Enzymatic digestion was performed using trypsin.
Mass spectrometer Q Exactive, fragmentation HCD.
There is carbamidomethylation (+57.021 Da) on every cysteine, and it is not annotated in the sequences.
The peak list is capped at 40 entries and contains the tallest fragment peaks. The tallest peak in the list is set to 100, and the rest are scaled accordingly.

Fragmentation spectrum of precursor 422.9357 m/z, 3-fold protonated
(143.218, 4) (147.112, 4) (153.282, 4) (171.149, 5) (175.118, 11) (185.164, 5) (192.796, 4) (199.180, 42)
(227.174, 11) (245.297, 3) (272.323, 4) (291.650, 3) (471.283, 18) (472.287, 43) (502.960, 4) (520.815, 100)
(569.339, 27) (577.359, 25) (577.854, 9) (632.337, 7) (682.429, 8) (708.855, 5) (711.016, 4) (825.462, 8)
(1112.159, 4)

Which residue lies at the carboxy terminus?
R, that is, arginine.

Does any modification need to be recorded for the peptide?
No modifications to list.

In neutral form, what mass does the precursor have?
From (m/z − 1.00728) × 3 we get 1265.785 Da.

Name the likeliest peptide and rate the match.
LIVVVRDPVTR (99%)

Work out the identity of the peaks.
175.118,y1
472.287,y4
471.283,y8++
520.815,y9++
577.359,y10++
227.174,b2
825.462,y7-NH3
199.180,a2